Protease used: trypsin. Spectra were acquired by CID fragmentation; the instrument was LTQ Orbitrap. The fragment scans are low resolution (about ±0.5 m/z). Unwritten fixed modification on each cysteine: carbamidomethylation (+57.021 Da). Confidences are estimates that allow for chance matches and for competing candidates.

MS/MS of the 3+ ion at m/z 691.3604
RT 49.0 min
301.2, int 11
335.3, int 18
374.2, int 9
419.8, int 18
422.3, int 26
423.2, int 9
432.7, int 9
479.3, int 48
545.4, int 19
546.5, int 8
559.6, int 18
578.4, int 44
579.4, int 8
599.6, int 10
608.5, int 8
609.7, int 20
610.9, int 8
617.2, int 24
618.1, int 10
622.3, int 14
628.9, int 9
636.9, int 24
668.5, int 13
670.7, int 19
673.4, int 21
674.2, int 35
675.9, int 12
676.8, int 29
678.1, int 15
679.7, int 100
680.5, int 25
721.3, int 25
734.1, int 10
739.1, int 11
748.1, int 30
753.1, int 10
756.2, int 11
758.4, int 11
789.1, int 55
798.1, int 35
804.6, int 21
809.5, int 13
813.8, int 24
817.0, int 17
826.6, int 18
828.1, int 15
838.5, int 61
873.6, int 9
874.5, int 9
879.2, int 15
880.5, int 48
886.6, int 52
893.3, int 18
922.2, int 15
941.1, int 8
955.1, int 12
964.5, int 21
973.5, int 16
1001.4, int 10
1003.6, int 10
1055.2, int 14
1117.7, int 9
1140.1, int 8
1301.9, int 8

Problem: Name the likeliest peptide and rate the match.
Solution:
1. GATAYSAVTAANGVFLVGSSTK (confidence 99%)

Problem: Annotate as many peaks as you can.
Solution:
301.2,b_4
335.3,y_3
419.8,y_8++
422.3,y_4
423.2,y_4 iso1
479.3,y_5
578.4,y_6
579.4,y_6 iso1
622.3,b_7
673.4,y_7-H2O
676.8,y_14++
721.3,b_8
739.1,b_16-H2O++
748.1,b_16++
817.0,b_18-H2O++
838.5,y_8
886.6,y_18++
922.2,y_19++
964.5,b_11